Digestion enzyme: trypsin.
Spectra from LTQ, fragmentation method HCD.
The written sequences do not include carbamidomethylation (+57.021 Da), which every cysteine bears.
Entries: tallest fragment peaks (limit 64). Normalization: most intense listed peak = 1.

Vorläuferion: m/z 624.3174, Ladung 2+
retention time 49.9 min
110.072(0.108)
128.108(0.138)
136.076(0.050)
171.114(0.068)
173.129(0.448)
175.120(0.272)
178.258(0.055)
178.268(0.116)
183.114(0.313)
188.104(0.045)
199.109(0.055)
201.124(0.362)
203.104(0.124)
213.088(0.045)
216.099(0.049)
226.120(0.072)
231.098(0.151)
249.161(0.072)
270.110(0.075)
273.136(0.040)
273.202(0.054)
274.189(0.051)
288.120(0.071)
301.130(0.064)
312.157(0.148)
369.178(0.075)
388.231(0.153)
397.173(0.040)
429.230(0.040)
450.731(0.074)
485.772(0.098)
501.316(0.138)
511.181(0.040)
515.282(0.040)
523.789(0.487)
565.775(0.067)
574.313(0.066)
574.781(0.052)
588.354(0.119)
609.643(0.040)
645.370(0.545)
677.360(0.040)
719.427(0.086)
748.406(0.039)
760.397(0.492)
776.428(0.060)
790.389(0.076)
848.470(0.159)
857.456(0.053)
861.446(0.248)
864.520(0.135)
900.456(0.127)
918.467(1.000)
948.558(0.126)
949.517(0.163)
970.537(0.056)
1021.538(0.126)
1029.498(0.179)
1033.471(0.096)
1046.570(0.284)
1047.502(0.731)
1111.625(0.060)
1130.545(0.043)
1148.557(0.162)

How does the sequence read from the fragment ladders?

Precursor record: m/z 624.3174 | charge 2+ | neutral mass 1246.620 Da.

y ladder, read from the C-terminal end, beginning with water plus a proton (19.018):
y1 175.120: +156.102 = R
y2 274.189: +99.069 = V
y3 388.231: +114.042 = N
y4 501.316: +113.085 = L/I
y5 588.354: +87.038 = S
y6 645.370: +57.016 = G
y7 760.397: +115.027 = D
y8 861.446: +101.049 = T
y9 918.467: +57.021 = G
y10 1047.502: +129.035 = E
y11 1148.557: +101.055 = T
What remains between the final y ion and the whole peptide (MH+)? 99.07 = V

Matched peptide: VTEGTDGSINVR. Calculated mass: 1246.615 Da. The mass differences alone cannot distinguish L from I.

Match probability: 99%
Fragment assignments:
m/z 175.120: y1
m/z 274.189: y2
m/z 388.231: y3
m/z 501.316: y4
m/z 588.354: y5
m/z 645.370: y6
m/z 760.397: y7
m/z 861.446: y8
m/z 918.467: y9
m/z 1047.502: y10
m/z 1148.557: y11
m/z 574.781: y11++
m/z 201.124: b2
m/z 900.456: y9-H2O
m/z 450.731: y9-H2O++
m/z 1029.498: y10-H2O
m/z 1130.545: y11-H2O
m/z 565.775: y11-H2O++
m/z 183.114: b2-H2O
m/z 312.157: b3-H2O
m/z 369.178: b4-H2O
m/z 173.129: a2
m/z 203.104: internal TE-CO
m/z 213.088: internal TE-H2O
m/z 231.098: internal TE
m/z 270.110: internal TEG-H2O
m/z 288.120: internal TEG